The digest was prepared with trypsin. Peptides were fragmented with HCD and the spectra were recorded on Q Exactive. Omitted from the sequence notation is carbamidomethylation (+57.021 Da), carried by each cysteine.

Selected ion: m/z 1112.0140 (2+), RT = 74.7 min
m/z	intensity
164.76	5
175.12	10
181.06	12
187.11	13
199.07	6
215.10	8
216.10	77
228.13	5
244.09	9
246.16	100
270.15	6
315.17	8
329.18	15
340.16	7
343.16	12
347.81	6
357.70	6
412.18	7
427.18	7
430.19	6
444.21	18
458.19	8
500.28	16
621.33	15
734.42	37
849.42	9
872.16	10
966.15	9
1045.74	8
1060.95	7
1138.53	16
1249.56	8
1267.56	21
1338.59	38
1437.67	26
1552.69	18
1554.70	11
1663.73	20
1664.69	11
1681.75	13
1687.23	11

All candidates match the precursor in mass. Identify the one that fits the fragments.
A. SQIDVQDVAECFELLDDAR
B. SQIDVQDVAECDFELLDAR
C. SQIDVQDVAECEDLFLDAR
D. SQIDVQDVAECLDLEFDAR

(C)

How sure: 0.99
Annotation: y2 at 246.16 | b2 at 216.10 | y11 at 1338.59 | y6 at 734.42 | y12 at 1437.67 | y10 at 1267.56 | y14-NH3 at 1663.73 | b4 at 444.21 | y13 at 1552.69 | y9 at 1138.53 | y5 at 621.33 | b3 at 329.18 | internal-DV-CO at 187.11 | internal-DVQ at 343.16 | y1 at 175.12 | internal-QD at 244.09 | internal-DV at 215.10 | internal-DVQD at 458.19 | y10-H2O at 1249.56 | b4-NH3 at 427.18 | b2-NH3 at 199.07 | internal-VQ at 228.13